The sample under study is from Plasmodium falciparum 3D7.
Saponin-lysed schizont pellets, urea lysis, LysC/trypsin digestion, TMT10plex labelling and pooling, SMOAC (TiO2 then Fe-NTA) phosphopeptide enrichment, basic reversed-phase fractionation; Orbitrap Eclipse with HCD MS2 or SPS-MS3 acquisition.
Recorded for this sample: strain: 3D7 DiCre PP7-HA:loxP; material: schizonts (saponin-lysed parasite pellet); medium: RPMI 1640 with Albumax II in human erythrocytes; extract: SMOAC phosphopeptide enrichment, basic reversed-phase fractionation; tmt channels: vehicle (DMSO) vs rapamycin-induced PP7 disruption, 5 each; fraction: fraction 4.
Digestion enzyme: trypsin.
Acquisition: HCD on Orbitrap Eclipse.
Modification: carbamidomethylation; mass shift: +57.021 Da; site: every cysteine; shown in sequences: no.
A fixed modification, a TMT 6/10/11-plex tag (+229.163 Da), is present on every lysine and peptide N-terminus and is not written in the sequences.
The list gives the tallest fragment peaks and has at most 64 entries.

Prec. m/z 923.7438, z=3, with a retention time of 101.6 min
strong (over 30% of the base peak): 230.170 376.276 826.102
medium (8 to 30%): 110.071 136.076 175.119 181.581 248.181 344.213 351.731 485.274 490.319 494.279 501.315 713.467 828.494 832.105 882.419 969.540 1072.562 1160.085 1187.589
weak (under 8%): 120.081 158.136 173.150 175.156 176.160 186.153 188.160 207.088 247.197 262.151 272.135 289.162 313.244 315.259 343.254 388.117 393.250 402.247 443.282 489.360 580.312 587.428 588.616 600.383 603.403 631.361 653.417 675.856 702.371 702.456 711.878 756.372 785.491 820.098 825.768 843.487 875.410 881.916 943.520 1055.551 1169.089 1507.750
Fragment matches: y1 at 175.12 | y2 at 289.16 | y3 at 402.25 | y4 at 501.32 | y5 at 600.38 | y6 at 713.47 | y7 at 828.49 | y8 at 943.52 | y9 at 1072.56 | y10 at 1187.59 | b1 at 587.43 | b2 at 702.46 | b2^2+ at 351.73 | y2-NH3 at 272.14 | b3-H3PO4 at 785.49 | b3-H3PO4^2+ at 393.25 | imm H at 110.07 | whole tag at 230.17
Candidates: {"KDT(+79.97)S(+79.97)DIS(+79.97)HDEDDLVVINR": "85%"}
Mods: phosphorylation on T3, phosphorylation on S4 and phosphorylation on S7; Calculated mass: 2768.2114 Da; Mass error: -0.7 ppm; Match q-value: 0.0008; Source protein: t-SNARE coiled-coil homology domain-containing protein (PF3D7_1407200, Q8IM22); Species: Plasmodium falciparum; Observed mass: 2768.210 Da